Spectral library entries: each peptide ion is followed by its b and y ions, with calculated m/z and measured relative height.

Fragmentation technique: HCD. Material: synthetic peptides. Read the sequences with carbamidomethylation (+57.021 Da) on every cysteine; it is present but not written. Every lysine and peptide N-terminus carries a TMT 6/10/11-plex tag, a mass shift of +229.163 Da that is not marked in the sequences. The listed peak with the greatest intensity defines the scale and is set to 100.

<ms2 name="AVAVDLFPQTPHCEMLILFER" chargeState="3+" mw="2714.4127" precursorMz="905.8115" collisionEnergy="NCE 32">
<mz>175.12 226.12 301.21 304.16 400.28 451.23 471.31 564.31 570.38 674.33 677.40 685.41 722.86 753.42 773.38 790.48 798.49 833.43 885.94 897.96 921.52 945.56 959.47 963.48 1020.02 1042.61 1050.57 1076.56 1170.67 1210.60 1271.72 1347.65 1444.71 1545.76 1673.81 1770.87</mz>
<rel_int>12 24 13 3 15 5 23 11 16 27 8 100 22 2 3 7 81 1 18 4 12 70 2 5 5 1 16 2 5 39 5 13 52 7 3 11</rel_int>
<annotation>"y1" "y3++" "b1" "y2" "b2" "y3" "b3" "y4" "b4" "y10++" "y5" "b5" "y11++" "b12++" "y12++" "y6" "b6" "b13++" "y14++" "b14++" "y7" "b7" "y15++" "b15++" "b16++" "b8" "y8" "b17++" "b9" "y9" "b10" "y10" "y11" "y12" "y13" "y14"</annotation>
</ms2>

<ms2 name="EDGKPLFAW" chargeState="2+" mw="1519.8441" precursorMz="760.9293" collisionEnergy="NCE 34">
<mz>205.10 276.13 359.21 423.20 444.76 474.24 493.29 531.26 549.83 623.37 633.34 658.88 888.52 990.60 1047.62 1098.66 1162.65 1245.72</mz>
<rel_int>5 4 8 1 24 53 5 3 45 100 9 90 11 2 27 3 6 1</rel_int>
<annotation>"y1" "y2" "b1" "y3" "b4++" "b2" "b5++" "b3" "b6++" "b7++" "y5" "b8++" "b4" "y6" "y7" "b6" "y8" "b7"</annotation>
</ms2>

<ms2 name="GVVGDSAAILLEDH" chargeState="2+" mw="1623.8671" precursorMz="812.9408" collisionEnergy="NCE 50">
<mz>156.08 271.10 287.19 386.26 400.15 485.33 542.35 657.38 744.41 815.45 886.48 999.57</mz>
<rel_int>100 23 45 55 3 38 14 77 51 48 27 2</rel_int>
<annotation>"y1" "y2" "b1" "b2" "y3" "b3" "b4" "b5" "b6" "b7" "b8" "b9"</annotation>
</ms2>

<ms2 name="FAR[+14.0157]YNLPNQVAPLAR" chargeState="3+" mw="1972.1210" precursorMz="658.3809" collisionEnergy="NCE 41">
<mz>175.12 228.65 246.16 264.17 309.70 359.24 377.24 377.73 391.23 434.75 448.25 456.29 483.28 504.80 527.33 553.32 596.84 610.34 618.39 626.40 674.37 723.91 754.46 759.42 763.43 798.95 868.50 895.50 965.55 1008.58 1078.64 1192.68 1219.68 1347.74 1355.74 1517.84</mz>
<rel_int>100 9 13 3 10 7 29 3 3 9 45 62 5 41 66 9 5 42 2 34 76 22 20 17 2 3 26 9 63 7 6 8 6 3 5 2</rel_int>
<annotation>"y1" "y4++" "y2" "y5++" "b3++" "y3" "b1" "y7++" "b4++" "y8++" "b5++" "y4" "y9++" "b6++" "y5" "b7++" "y11++" "b8++" "b3" "y6" "b9++" "b10++" "y7" "b11++" "y13++" "y14++" "y8" "b5" "y9" "b6" "y10" "y11" "b8" "b9" "y12" "b11"</annotation>
</ms2>

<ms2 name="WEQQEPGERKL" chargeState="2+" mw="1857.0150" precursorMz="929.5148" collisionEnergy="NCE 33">
<mz>416.25 464.79 489.36 545.29 645.46 657.37 673.35 685.34 721.89 801.41 863.97 928.58 930.45 1057.62 1185.68 1213.57 1313.74 1442.78</mz>
<rel_int>22 10 9 30 19 16 14 9 7 17 20 100 95 12 11 9 18 16</rel_int>
<annotation>"b1" "y6++" "y2" "b2" "y3" "y9++" "b3" "b9++" "y10++" "b4" "b10++" "y6" "b5" "y7" "y8" "b8" "y9" "y10"</annotation>
</ms2>

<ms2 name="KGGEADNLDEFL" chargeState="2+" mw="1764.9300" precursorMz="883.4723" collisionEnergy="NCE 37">
<mz>132.10 279.17 508.79 565.81 587.43 622.36 679.87 701.47 744.39 817.92 830.51 901.55 1016.58 1130.62 1358.73 1487.77</mz>
<rel_int>6 16 100 74 15 16 100 2 22 1 6 3 10 9 5 1</rel_int>
<annotation>"y1" "y2" "b6++" "b7++" "b1" "b8++" "b9++" "b3" "b10++" "b11++" "b4" "b5" "b6" "b7" "b9" "b10"</annotation>
</ms2>

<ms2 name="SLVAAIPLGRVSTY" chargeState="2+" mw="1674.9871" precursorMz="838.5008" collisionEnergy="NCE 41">
<mz>182.08 283.13 317.20 370.16 430.29 529.35 600.39 604.39 625.33 653.92 671.43 682.35 697.44 747.96 784.51 795.44 892.49 994.65 1005.57 1076.61 1147.65 1246.72 1359.80</mz>
<rel_int>7 8 99 2 88 61 79 9 3 1 100 6 1 2 38 2 33 1 7 11 19 9 5</rel_int>
<annotation>"y1" "y2" "b1" "y3" "b2" "b3" "b4" "b10++" "y5" "b11++" "b5" "y6" "b12++" "b13++" "b6" "y7" "y8" "b8" "y9" "y10" "y11" "y12" "y13"</annotation>
</ms2>